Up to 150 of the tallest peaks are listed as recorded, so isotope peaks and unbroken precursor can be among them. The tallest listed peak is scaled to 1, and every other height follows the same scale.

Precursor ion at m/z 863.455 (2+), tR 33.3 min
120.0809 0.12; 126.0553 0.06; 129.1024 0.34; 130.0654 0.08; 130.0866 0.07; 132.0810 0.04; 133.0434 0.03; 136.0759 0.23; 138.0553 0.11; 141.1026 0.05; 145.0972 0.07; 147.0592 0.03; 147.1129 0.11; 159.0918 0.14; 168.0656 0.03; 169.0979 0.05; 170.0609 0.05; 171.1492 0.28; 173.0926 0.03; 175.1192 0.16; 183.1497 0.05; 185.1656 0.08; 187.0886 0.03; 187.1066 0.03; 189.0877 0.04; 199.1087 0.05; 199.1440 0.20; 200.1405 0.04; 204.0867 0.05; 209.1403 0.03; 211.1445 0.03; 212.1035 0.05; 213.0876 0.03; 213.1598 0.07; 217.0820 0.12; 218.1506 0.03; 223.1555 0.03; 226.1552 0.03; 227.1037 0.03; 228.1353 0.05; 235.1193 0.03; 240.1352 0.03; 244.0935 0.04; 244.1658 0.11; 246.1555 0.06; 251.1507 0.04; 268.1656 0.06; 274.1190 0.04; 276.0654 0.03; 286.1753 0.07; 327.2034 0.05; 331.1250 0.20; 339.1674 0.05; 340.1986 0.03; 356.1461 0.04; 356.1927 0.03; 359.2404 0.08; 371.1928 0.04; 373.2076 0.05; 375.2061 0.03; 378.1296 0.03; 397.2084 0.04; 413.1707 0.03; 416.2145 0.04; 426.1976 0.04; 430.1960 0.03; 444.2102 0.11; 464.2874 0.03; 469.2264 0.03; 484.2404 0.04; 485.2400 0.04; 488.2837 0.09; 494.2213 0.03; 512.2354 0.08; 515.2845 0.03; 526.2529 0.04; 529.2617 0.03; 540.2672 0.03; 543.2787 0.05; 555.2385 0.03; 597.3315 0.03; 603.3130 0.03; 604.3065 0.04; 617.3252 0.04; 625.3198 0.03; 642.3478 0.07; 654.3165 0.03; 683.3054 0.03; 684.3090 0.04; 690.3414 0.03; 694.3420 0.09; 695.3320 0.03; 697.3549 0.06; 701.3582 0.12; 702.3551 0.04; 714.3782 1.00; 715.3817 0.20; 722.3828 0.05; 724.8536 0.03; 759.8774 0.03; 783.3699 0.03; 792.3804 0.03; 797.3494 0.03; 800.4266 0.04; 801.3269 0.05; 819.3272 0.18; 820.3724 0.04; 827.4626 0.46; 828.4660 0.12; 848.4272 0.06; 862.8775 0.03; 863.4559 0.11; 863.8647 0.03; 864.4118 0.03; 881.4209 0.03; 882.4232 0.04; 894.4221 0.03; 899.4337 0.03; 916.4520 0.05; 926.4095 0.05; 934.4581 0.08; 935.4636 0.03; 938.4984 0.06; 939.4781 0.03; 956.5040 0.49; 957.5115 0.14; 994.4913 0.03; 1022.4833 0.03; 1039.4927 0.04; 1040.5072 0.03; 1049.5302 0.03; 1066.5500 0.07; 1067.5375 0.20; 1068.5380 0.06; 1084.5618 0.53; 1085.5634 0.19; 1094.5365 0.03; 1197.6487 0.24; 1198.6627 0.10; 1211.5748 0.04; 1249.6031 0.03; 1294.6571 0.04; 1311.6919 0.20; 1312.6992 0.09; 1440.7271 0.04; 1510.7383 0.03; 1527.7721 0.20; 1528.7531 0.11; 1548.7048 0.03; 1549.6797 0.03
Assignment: VVSENLQELPEEIAR
How sure: 99%
Mods: none | Chemical formula: C74H124N20O27 | Share of listed intensity explained: 59% | Bond coverage: 13 of 14 | Protein match: Calponin family repeat-containing domain protein (M513_02474, A0A085MHV1) | Location: 136-150 | Measured neutral mass: 1724.895 Da | Order not shown by the fragments: none
Identified fragments: [(175.1192, "y1 +R"), (246.1555, "y2 +A"), (359.2404, "y3 +I"), (488.2837, "y4 +E"), (617.3252, "y5 +E"), (714.3782, "y6 +P"), (827.4626, "y7 +L"), (956.5040, "y8 +E"), (1084.5618, "y9 +Q"), (1197.6487, "y10 +L"), (1311.6919, "y11 +N"), (1440.7271, "y12 +E"), (1527.7721, "y13 +S"), (199.1440, "b2 +VV"), (286.1753, "b3 +S"), (529.2617, "b5 +EN"), (642.3478, "b6 +L"), (697.3549, "y6-NH3"), (938.4984, "y8-H2O"), (939.4781, "y8-NH3"), (1066.5500, "y9-H2O"), (1067.5375, "y9-NH3"), (1294.6571, "y11-NH3"), (1510.7383, "y13-NH3"), (268.1656, "b3-H2O"), (397.2084, "b4-H2O"), (512.2354, "b5-NH3"), (625.3198, "b6-NH3"), (882.4232, "b8-NH3"), (171.1492, "a2"), (863.4559, "precursor^2+"), (169.0979, "int. VS-H2O"), (183.1497, "int. LP-CO"), (187.1066, "int. VS"), (189.0877, "int. SE-CO"), (199.1087, "int. PE-CO"), (200.1405, "int. NL-CO"), (211.1445, "int. LP"), (217.0820, "int. SE"), (227.1037, "int. PE"), (228.1353, "int. NL"), (244.0935, "int. EN"), (331.1250, "int. SEN"), (356.1461, "int. PEE"), (356.1927, "int. NLQ"), (371.1928, "int. LQE"), (430.1960, "int. VSEN"), (444.2102, "int. SENL"), (469.2264, "int. ELPE"), (540.2672, "int. PEEIA"), (715.3817, "y6 isotope"), (828.4660, "y7 isotope"), (957.5115, "y8 isotope"), (1068.5380, "y9-NH3 isotope"), (1085.5634, "y9 isotope"), (1312.6992, "y11 isotope")]

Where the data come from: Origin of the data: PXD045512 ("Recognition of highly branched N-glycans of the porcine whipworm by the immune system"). Sample species: Trichuris suis. The study characterises N-glycans of the porcine whipworm Trichuris suis and tests their recognition by lectins, C-reactive protein and infected pig sera using a natural glycan microarray. The deposited LC-MS/MS run is a proteomic identification of a selected SDS-PAGE gel band from worm material. Enzymatic digestion was performed using trypsin. Which instrument? Q Exactive.